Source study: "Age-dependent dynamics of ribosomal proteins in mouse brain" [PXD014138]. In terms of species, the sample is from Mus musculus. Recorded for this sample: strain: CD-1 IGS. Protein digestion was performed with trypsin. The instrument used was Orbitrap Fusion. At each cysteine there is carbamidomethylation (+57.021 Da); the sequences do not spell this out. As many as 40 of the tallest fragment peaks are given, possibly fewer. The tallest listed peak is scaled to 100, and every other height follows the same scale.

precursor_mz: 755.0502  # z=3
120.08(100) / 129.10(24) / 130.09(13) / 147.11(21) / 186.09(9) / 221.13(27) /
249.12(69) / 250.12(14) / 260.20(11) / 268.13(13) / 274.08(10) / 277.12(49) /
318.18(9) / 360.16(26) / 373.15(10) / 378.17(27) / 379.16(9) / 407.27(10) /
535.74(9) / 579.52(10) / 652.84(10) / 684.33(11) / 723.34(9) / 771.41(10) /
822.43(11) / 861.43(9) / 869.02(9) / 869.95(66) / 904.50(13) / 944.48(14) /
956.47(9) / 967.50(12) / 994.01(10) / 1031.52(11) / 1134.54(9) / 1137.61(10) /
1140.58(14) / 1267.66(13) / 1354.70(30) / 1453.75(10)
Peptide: FETFPTSVSKDNLENFFIK, confident
Theoretical neutral mass: 2262.1208 Da
Mass error: +3.5 ppm
Share of listed intensity explained: 65%
Bond coverage: 10 of 18
Neutral mass: 2262.129 Da
Identified fragments: [(147.11, "y1"), (260.20, "y2"), (407.27, "y3"), (1267.66, "y10"), (1354.70, "y11"), (1453.75, "y12"), (869.95, "y15^2+"), (994.01, "y17^2+"), (277.12, "b2"), (378.17, "b3"), (723.34, "b6"), (129.10, "y1-18"), (130.09, "y1-17"), (861.43, "y15-17^2+"), (360.16, "b3-18"), (249.12, "a2"), (120.08, "imm. F")]